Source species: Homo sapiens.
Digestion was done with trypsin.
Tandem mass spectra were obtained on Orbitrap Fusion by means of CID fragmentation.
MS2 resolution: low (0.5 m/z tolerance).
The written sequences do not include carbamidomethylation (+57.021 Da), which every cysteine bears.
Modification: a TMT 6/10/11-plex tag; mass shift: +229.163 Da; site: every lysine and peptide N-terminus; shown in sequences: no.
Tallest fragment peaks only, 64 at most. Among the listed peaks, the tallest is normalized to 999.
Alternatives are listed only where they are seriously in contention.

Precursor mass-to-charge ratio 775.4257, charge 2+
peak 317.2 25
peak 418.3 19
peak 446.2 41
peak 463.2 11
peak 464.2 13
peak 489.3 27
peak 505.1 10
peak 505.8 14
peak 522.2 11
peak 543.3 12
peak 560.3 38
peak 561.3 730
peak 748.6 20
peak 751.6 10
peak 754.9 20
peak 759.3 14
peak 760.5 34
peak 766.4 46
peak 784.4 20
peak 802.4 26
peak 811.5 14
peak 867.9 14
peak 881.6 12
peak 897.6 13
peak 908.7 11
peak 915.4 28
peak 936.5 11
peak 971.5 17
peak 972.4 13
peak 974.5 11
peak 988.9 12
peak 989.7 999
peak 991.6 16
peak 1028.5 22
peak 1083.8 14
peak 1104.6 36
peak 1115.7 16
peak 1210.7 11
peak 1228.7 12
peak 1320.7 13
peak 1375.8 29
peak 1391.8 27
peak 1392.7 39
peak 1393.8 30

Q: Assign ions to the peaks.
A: 989.7 = y(9), 1104.6 = y(10) +D, 317.2 = b(1) +S, 446.2 = b(2) +E, 561.3 = b(3) +D, 802.4 = b(6) +PGS, 915.4 = b(7) +L, 1028.5 = b(8) +L, 1228.7 = b(10) +SL, 1375.8 = b(11) +F, 766.4 = parent-H2O++

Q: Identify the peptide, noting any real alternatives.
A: SEDPGSLLSLFR - 99%